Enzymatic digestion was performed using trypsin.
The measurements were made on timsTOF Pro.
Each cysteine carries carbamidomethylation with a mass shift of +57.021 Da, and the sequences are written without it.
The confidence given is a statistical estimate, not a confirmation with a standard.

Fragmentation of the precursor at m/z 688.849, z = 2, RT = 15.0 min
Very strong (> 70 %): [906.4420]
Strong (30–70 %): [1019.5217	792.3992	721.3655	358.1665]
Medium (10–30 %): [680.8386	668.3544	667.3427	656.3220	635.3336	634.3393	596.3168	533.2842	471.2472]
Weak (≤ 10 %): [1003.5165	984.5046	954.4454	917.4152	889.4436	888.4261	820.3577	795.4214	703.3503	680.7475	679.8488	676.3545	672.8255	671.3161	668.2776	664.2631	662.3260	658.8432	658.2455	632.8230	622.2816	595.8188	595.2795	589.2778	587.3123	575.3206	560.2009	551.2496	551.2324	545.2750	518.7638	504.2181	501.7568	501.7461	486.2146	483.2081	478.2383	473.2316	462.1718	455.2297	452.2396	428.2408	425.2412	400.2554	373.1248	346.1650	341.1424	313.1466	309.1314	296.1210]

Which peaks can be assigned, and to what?
b3-NH3: 341.1424
b3: 358.1665
y4-H2O: 400.2554
b4: 471.2472
y10-NH3++: 501.7568
y5: 533.2842
y11-NH3++: 587.3123
y11++: 595.8188
y6: 634.3393
b6: 656.3220
prec-H2O++: 679.8488
y7-H2O: 703.3503
y7: 721.3655
y8: 792.3992
y9-H2O: 888.4261
y9: 906.4420
y10: 1019.5217

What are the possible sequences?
{"GEK(carb)INASTDSLAK": "high, 90%"}

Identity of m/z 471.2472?
That peak, m/z 471.2472, is b4: the first 4 residues (GEKI), charge 1+.

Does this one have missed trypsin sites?
No missed cleavages.

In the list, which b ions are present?
b3, b4 and b6.